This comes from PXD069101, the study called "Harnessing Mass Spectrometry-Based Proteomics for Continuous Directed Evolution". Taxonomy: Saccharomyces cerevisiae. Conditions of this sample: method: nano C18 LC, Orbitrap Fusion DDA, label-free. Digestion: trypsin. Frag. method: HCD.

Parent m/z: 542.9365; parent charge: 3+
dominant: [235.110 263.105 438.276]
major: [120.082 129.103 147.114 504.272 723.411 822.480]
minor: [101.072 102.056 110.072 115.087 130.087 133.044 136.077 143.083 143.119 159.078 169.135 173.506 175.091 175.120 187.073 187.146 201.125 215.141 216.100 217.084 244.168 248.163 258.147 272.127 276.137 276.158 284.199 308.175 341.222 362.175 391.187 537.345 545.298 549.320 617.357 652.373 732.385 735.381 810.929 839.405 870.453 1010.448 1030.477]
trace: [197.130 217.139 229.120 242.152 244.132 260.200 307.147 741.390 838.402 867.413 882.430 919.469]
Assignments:
147.114: y1 +K
276.158: y2 +E
391.187: y3 +D
504.272: y4 +L
617.357: y5 +I
732.385: y6 +D
308.175: b3 +LGH
549.320: b5 +IQ
735.381: b7 +EG
1010.448: b9 +C[+57.0215]D
129.103: y1-H2O
130.087: y1-NH3
258.147: y2-H2O
143.119: a2
101.072: Q immonium
102.056: E immonium
110.072: H immonium
133.044: C(cam) immonium
Peptide candidates:
#1 LGHIQEGC[+57.0215]DILDEK, probability 0.99
Mods: carbamidomethylation on C8
Monoisotopic mass: 1625.7719 Da
Intensity explained: 26%
Bond coverage: 9 of 13
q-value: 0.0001
Taxon: Saccharomyces cerevisiae
Observed mass: 1625.788 Da